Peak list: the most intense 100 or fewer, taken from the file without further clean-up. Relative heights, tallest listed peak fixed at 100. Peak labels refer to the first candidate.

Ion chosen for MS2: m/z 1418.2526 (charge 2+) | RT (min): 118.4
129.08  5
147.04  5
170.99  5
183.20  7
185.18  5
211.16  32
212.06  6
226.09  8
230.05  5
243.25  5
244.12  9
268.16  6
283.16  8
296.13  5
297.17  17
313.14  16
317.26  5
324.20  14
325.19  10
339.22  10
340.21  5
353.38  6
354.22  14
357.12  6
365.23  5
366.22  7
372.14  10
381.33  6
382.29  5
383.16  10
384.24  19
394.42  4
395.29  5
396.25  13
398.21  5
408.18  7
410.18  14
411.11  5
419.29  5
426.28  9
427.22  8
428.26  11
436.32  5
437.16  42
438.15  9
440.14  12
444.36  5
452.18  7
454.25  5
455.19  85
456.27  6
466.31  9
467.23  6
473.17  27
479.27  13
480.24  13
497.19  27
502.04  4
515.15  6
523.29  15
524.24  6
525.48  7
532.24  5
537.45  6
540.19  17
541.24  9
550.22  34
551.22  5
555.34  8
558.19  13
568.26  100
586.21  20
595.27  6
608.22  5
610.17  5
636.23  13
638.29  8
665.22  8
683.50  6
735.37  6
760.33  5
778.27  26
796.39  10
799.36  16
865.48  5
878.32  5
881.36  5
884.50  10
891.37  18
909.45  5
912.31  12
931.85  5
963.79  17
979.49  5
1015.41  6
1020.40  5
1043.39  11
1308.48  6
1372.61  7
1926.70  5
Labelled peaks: 147.04 -> y(1), 317.26 -> y(3), 480.24 -> y(4), 595.27 -> y(5), 799.36 -> y(7), 912.31 -> y(8), 1043.39 -> y(9), 1372.61 -> y(12), 244.12 -> b(3), 372.14 -> b(5), 473.17 -> b(6), 586.21 -> b(7), 683.50 -> b(8), 796.39 -> b(9), 909.45 -> b(10), 129.08 -> y(1)-H2O, 243.25 -> y(2)-NH3, 226.09 -> b(3)-H2O, 297.17 -> b(4)-H2O, 354.22 -> b(5)-H2O, 455.19 -> b(6)-H2O, 568.26 -> b(7)-H2O, 665.22 -> b(8)-H2O, 778.27 -> b(9)-H2O, 891.37 -> b(10)-H2O, 558.19 -> a(7), 881.36 -> a(10), 456.27 -> b(6)-H2O isotope
Top hit: AATAGTIPLIPGISTVSELMLGM(+15.99)DYGLK (95%)
Mods: oxidation on M23 | Formula: C126H211N29O40S2 | Theoretical neutral mass: 2834.4810 Da | Mass error: +3.4 ppm | Matched intensity: 42% | Observed mass: 2834.491 Da

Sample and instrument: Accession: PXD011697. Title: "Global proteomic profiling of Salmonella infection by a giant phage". The sample originates from Salmonella phage SPN3US. The sample: material: cells; medium: M9CA medium with glucose. Proteins were cut into peptides with trypsin. The data come from Orbitrap Fusion Lumos. Expect fragment mass errors of up to 0.5 m/z.